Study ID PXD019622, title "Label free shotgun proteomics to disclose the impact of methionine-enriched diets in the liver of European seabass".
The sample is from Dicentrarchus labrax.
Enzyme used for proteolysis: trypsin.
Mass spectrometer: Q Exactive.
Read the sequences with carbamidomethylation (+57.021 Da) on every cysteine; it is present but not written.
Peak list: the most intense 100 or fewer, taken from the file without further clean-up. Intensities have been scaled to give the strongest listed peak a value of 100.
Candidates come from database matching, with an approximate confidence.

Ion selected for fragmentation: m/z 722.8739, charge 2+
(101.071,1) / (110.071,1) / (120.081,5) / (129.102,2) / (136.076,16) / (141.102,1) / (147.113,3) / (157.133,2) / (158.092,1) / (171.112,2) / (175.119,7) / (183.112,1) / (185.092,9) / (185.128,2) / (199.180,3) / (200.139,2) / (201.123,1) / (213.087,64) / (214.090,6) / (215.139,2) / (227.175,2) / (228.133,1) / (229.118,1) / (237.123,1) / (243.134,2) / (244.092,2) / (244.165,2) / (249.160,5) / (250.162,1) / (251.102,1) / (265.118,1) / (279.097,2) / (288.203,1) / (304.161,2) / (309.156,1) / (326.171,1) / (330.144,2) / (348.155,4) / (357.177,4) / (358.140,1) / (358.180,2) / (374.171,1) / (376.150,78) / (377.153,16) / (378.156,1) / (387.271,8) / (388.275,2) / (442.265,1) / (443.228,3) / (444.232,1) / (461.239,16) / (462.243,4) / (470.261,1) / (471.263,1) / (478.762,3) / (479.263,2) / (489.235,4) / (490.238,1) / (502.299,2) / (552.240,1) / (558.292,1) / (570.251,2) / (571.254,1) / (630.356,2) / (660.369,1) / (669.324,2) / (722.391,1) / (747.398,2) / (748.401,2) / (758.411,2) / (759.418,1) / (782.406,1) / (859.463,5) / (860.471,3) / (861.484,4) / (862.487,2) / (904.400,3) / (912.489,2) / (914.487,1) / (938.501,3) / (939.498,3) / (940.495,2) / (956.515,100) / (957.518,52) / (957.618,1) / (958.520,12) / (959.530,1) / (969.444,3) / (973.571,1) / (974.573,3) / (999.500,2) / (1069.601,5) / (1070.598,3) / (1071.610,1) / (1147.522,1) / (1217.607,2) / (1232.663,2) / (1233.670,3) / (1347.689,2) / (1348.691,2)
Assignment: PDYIPTQQDVLR
Certainty: 0.99
Competing matches: none close
Elemental formula: C64H101N17O21; Mass error: -1.8 ppm; Intensity explained: 82%; Source protein: Guanine nucleotide-binding protein G(i) subunit alpha-2 (LOC127371272, A0A8C4FFE8); Taxon: Dicentrarchus labrax
What each peak is:
m/z 175.119: y1
m/z 288.203: y2
m/z 387.271: y3
m/z 502.299: y4
m/z 630.356: y5
m/z 758.411: y6
m/z 859.463: y7
m/z 956.515: y8
m/z 478.762: y8++
m/z 1069.601: y9
m/z 1232.663: y10
m/z 1347.689: y11
m/z 213.087: b2
m/z 376.150: b3
m/z 489.235: b4
m/z 158.092: y1-NH3
m/z 938.501: y8-H2O
m/z 358.140: b3-H2O
m/z 669.324: b6-H2O
m/z 185.092: a2
m/z 348.155: a3
m/z 461.239: a4
m/z 244.092: int QD
m/z 251.102: int DY-CO
m/z 279.097: int DY
m/z 570.251: int PTQQD
m/z 101.071: imm(Q)
m/z 136.076: imm(Y)
m/z 214.090: b2 isotope
m/z 377.153: b3 isotope
m/z 378.156: b3 2nd isotope
m/z 388.275: y3 isotope
m/z 462.243: a4 isotope
m/z 479.263: y8++ isotope
m/z 490.238: b4 isotope
m/z 571.254: int PTQQD isotope
m/z 759.418: y6 isotope
m/z 860.471: y7 isotope
m/z 939.498: y8-H2O isotope
m/z 940.495: y8-H2O 2nd isotope
m/z 957.518: y8 isotope
m/z 958.520: y8 2nd isotope
m/z 959.530: y8 3rd isotope
m/z 1070.598: y9 isotope
m/z 1071.610: y9 2nd isotope
m/z 1233.670: y10 isotope
m/z 1348.691: y11 isotope